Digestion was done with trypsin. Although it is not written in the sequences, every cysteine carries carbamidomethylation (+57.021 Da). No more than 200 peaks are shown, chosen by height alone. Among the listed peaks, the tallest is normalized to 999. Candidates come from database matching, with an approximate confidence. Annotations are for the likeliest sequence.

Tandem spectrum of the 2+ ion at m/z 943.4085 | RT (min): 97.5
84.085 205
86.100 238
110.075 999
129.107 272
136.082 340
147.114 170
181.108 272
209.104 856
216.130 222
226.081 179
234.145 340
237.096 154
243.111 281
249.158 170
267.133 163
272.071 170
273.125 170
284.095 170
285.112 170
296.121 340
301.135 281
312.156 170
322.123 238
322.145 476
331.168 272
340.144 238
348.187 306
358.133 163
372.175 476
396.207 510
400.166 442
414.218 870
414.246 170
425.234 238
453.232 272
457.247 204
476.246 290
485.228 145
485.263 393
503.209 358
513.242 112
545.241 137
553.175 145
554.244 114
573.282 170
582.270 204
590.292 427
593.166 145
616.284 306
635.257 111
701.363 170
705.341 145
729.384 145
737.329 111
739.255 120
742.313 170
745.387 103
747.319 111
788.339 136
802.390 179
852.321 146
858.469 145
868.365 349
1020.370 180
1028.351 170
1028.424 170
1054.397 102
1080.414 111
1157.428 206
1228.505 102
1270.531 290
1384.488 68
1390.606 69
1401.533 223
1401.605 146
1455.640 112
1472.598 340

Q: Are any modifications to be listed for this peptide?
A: No, there is none to report.

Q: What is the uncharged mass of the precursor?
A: It comes to 1884.802 Da, via (m/z − 1.00728) × 2.

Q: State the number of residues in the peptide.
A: Residue count: 16.

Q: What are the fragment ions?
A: {"147.114": "y1+", "234.145": "y2+", "348.187": "y3+", "476.246": "y5+", "590.292": "y6+", "868.365": "y8+", "1028.424": "y9+", "1270.531": "y11+", "1401.605": "y12+", "1472.598": "y13+", "414.218": "b3+", "616.284": "b5+", "729.384": "b6+", "396.207": "b3-H2O+", "249.158": "a2+", "243.111": "int NGA", "340.144": "int HAM", "358.133": "int DNGA", "503.209": "int YHAM", "553.175": "int CYDN"}

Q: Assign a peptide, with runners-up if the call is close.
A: IYHAMLECYDNGANSK, probability 0.99

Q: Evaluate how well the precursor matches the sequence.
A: -5.8 ppm, based on a calculated m/z of 943.4140.